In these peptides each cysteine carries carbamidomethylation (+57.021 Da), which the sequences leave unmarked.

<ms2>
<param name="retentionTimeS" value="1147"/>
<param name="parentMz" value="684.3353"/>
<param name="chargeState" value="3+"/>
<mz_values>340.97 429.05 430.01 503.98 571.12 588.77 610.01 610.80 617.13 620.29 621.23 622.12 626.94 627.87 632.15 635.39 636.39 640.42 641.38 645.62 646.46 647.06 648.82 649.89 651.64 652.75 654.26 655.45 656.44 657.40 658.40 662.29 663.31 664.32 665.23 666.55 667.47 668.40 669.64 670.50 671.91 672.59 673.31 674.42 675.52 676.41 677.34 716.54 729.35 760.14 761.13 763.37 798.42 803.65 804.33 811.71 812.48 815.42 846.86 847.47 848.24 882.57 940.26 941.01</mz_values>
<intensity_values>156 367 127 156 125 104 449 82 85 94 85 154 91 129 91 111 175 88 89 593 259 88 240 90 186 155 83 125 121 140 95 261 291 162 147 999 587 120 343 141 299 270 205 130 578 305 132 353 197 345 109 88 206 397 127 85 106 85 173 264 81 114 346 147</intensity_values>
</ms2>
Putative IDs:
#1 TADASSSAAAPDAPRPGFHPK, highly likely
Molecular formula: C88H135N27O30
Error: -1.3 ppm
Matched intensity: 23%
Backbone bonds with an ion: 8 of 20
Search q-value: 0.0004
Source protein: tRNA pseudouridine(55) synthase (CHLRE_16g690250v5, A0A2K3CU80)
Measured neutral mass: 2049.984 Da
Order not fixed by the main ion series: T1-A2, P11-K21
Annotated peaks:
y11^2: 610.01
b7: 620.29
y12^2: 645.62
b8-H2O: 673.31
y14^2: 716.54
y15^2: 760.14
y16^2: 803.65
y17^2: 846.86
y18^2: 882.57
y19^2: 940.26

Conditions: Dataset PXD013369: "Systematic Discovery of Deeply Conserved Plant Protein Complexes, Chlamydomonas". Origin (species): Chlamydomonas reinhardtii. Conditions of this sample: run type: fraction series; material: whole cells; fraction: 50. Digestion enzyme: trypsin. Fragment ions were generated by CID. Fragment m/z values are accurate only to about 0.5.